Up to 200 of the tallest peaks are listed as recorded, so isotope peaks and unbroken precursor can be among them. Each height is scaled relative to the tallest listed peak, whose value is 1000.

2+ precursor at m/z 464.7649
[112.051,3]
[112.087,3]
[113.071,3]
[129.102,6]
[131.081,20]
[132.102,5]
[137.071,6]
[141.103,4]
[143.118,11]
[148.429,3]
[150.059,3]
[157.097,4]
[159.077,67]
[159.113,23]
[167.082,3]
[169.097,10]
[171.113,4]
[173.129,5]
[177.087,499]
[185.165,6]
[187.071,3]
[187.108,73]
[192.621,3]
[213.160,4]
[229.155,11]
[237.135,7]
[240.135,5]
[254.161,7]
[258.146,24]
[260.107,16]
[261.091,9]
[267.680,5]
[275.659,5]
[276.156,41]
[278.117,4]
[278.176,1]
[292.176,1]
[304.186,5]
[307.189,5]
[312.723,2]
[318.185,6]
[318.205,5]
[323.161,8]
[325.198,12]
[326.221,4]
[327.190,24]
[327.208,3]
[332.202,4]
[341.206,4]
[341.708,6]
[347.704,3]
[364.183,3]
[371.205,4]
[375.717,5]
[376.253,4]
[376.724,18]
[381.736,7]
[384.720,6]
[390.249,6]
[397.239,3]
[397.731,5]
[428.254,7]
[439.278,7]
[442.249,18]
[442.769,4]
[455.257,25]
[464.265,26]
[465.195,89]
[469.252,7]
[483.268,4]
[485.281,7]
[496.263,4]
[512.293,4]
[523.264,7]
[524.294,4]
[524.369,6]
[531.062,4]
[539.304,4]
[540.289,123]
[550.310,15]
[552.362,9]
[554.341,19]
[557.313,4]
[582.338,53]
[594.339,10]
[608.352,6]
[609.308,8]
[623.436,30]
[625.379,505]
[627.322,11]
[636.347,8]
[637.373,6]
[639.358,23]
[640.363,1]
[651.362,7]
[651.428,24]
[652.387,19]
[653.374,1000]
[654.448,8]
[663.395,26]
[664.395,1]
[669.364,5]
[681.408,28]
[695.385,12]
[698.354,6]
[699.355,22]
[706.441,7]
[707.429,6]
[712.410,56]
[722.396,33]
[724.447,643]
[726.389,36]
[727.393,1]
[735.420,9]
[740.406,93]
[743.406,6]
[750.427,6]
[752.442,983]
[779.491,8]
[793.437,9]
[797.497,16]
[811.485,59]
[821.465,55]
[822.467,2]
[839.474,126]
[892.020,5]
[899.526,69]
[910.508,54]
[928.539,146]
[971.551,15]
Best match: APRGTGIVSA
Est. probability: 99%
Mods: none | Formula: C39H69N13O13 | Theoretical neutral mass: 927.5138 Da | Precursor error: +1.6 ppm | Intensity explained: 78% | Source protein: Small ribosomal subunit protein uS5 (RPS2, P15880) | Location: 198-207 | Species: Homo sapiens | Measured neutral mass: 927.515 Da | Residues whose order the peaks leave open: A1-P2, G4-T5
Annotated peaks: 112.09 -> imm(R-NH3); 141.10 -> a(2); 143.12 -> int GI-CO; 159.08 -> y(2)-H2O; 159.11 -> int VS-CO; 169.10 -> b(2); 171.11 -> int GI; 177.09 -> y(2); 185.17 -> int IV-CO; 187.11 -> int VS; 213.16 -> int IV; 254.16 -> int PR; 258.15 -> y(3)-H2O; 276.16 -> y(3); 307.19 -> b(3)-H2O; 318.19 -> b(7)-H2O²⁺; 325.20 -> b(3); 327.19 -> b(7)²⁺; 376.72 -> b(8)²⁺; 428.25 -> y(5)-H2O; 469.25 -> int PRGTG; 483.27 -> b(5); 512.29 -> a(6); 523.26 -> b(6)-NH3; 540.29 -> b(6); 582.34 -> int PRGTGI; 625.38 -> a(7); 636.35 -> b(7)-NH3; 653.37 -> b(7); 724.45 -> a(8); 735.42 -> b(8)-NH3; 743.41 -> y(8)-NH3; 752.44 -> b(8); 811.49 -> a(9); 821.47 -> b(9)-H2O; 822.47 -> b(9)-H2O 13C; 839.47 -> b(9)

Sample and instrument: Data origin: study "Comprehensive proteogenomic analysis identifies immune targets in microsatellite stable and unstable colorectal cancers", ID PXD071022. Sample origin: Homo sapiens. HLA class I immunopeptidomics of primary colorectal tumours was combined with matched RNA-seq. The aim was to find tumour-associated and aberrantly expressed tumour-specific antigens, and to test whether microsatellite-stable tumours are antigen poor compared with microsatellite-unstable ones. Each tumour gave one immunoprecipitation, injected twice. Sample conditions: material: primary tumor tissue (colon); clinical group: colorectal adenocarcinoma; extract: HLA class I peptides (W6/32 immunoprecipitation). Enzyme field: none; sample not digested. Acquired on Orbitrap Ascend.